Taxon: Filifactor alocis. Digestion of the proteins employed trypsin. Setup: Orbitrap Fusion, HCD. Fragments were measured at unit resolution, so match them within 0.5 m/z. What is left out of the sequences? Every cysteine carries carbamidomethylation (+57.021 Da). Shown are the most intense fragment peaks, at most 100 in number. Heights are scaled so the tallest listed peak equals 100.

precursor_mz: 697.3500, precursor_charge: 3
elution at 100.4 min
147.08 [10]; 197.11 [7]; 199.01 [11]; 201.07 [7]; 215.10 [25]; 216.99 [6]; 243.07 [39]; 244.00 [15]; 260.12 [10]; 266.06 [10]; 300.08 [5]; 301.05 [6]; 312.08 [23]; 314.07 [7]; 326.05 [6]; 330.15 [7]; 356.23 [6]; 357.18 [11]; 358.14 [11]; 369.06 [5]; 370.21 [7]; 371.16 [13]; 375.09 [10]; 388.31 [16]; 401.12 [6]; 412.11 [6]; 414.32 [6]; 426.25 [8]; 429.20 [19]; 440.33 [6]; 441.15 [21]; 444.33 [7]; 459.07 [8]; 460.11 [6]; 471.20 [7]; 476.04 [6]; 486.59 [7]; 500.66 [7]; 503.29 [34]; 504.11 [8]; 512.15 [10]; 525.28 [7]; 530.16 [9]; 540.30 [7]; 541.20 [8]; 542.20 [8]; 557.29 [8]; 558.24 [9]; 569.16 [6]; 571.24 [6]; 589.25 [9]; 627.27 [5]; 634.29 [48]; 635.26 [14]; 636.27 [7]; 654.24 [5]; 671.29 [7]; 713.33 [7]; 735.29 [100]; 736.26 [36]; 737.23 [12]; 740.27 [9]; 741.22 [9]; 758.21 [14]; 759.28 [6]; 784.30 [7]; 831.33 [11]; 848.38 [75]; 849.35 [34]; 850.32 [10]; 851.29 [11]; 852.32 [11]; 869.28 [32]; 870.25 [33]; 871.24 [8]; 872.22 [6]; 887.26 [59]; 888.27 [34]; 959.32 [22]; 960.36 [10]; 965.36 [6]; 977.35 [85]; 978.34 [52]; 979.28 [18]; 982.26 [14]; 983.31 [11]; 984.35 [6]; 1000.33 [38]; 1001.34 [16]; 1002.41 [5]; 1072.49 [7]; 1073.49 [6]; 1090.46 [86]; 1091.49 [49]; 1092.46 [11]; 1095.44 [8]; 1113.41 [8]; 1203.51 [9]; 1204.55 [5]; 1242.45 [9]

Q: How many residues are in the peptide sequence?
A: 19 residues long.

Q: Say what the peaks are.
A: 147.08 -> y1 +K | 260.12 -> y2 +L | 388.31 -> y3 +Q | 503.29 -> y4 +D | 634.29 -> y5 +M | 735.29 -> y6 +T | 848.38 -> y7 +L | 977.35 -> y8 +E | 1090.46 -> y9 +I | 1203.51 -> y10 +I | 216.99 -> b2 +ES | 330.15 -> b3 +L | 459.07 -> b4 +E | 530.16 -> b5 +A | 758.21 -> b8 +GGN | 887.26 -> b9 +E | 444.33 -> b9²⁺ | 1000.33 -> b10 +I | 500.66 -> b10²⁺ | 1113.41 -> b11 +I | 557.29 -> b11²⁺ | 1242.45 -> b12 +E | 852.32 -> b16²⁺ | 370.21 -> y3-H2O | 371.16 -> y3-NH3 | 831.33 -> y7-NH3 | 959.32 -> y8-H2O | 199.01 -> b2-H2O | 312.08 -> b3-H2O | 441.15 -> b4-H2O | 512.15 -> b5-H2O | 569.16 -> b6-H2O | 740.27 -> b8-H2O | 1095.44 -> b11-H2O | 504.11 -> y4+i | 635.26 -> y5+i | 736.26 -> y6+i | 759.28 -> b8+i | 849.35 -> y7+i | 888.27 -> b9+i | 960.36 -> y8-H2O+i | 978.34 -> y8+i | 1001.34 -> b10+i | 1091.49 -> y9+i | 1204.55 -> y10+i

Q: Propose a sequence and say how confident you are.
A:
#1 ESLEAGGNEIIELTMDQLK 99%